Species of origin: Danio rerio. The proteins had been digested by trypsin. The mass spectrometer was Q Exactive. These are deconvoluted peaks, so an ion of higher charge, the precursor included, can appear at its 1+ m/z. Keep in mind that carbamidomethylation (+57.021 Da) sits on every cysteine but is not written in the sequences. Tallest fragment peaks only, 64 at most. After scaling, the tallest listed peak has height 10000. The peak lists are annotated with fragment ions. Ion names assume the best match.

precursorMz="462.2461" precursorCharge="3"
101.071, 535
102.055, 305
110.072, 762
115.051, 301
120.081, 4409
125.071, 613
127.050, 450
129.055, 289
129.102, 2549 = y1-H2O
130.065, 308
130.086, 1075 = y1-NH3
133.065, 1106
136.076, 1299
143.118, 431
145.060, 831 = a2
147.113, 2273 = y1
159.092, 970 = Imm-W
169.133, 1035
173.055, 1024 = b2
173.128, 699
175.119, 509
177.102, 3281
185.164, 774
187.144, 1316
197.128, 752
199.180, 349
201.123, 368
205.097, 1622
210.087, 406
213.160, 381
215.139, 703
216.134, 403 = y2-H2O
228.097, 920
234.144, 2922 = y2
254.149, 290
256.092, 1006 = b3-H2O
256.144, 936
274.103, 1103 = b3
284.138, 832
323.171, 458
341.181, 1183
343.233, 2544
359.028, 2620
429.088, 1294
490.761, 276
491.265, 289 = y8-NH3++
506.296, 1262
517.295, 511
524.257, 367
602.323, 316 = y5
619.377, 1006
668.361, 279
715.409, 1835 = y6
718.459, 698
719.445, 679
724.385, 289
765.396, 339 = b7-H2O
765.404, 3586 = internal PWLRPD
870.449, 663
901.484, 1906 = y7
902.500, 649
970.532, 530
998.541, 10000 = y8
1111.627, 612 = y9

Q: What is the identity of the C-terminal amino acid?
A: The residue is lysine (K).

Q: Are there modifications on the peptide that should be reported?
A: No reportable modification.

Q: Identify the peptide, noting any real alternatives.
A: DGTIPWLRPDSK
Assignment confidence: confident, 99%
Not ruled out: none

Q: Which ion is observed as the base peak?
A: m/z 998.541: y8, the last 8 residues (PWLRPDSK), charge 1+.